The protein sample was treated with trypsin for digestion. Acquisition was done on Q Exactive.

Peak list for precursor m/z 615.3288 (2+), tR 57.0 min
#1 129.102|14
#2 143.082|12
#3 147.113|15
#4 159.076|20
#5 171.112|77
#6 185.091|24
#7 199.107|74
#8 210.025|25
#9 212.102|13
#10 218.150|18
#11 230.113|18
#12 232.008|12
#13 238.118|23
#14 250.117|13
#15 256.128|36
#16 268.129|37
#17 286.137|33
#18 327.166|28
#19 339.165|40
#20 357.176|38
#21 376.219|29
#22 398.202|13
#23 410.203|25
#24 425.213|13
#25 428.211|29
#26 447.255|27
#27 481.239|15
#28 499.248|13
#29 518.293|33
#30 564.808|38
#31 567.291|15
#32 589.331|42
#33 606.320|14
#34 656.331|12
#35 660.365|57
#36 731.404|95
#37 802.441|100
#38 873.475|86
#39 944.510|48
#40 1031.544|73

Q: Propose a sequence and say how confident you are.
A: TPSAAAAAAAAGTAK, 0.99

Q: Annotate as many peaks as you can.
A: y1-H2O 129.10; int. AA 143.08; y1 147.11; int. SA 159.08; a2 171.11; int. PS 185.09; b2 199.11; int. SAA-H2O 212.10; y2 218.15; int. SAA 230.11; int. PSA-H2O 238.12; int. PSA 256.13; b3-H2O 268.13; b3 286.14; int. PSAA 327.17; b4-H2O 339.17; b4 357.18; y4 376.22; int. PSAAA 398.20; b5-H2O 410.20; b5 428.21; y5 447.26; b6-H2O 481.24; b6 499.25; y6 518.29; y14 2+ 564.81; y7 589.33; parent-H2O 2+ 606.32; y8 660.37; y9 731.40; y10 802.44; y11 873.48; y12 944.51; y13 1031.54

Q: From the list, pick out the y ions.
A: y1, y2, y4, y5, y6, y7, y8, y9, y10, y11, y12, y13 and y14.

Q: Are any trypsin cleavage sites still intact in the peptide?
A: None.